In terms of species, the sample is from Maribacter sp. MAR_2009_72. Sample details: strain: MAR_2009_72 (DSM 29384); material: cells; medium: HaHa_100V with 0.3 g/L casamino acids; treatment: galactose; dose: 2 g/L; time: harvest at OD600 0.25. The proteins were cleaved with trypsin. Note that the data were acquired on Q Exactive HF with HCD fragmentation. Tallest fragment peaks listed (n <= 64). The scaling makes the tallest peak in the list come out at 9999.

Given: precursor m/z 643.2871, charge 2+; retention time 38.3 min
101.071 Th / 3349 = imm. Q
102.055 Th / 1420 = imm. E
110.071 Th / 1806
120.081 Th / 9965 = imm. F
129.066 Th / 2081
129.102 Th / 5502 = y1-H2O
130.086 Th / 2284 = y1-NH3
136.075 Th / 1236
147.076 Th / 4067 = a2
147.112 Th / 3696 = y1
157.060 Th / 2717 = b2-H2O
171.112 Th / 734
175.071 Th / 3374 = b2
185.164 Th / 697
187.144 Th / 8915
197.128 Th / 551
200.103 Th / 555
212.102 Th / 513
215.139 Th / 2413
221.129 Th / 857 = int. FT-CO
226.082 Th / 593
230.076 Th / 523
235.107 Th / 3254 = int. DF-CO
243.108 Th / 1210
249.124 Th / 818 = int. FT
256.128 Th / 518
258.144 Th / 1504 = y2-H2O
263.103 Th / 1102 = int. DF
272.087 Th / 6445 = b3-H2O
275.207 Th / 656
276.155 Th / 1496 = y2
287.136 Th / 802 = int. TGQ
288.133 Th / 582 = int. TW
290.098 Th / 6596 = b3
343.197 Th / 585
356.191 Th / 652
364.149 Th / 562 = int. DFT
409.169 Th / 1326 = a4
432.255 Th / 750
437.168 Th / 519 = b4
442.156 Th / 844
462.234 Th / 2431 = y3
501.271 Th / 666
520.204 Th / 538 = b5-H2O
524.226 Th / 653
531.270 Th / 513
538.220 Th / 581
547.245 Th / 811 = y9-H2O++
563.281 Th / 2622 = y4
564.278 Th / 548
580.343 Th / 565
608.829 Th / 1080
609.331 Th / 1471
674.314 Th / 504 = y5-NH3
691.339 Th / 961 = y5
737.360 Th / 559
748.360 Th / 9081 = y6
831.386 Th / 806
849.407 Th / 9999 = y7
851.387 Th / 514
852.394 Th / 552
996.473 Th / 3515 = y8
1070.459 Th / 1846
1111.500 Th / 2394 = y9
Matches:
* SSDFTGQTWEK, 99%
Precursor error: -2.0 ppm
Explained intensity: 72%
Residues whose order the peaks leave open: none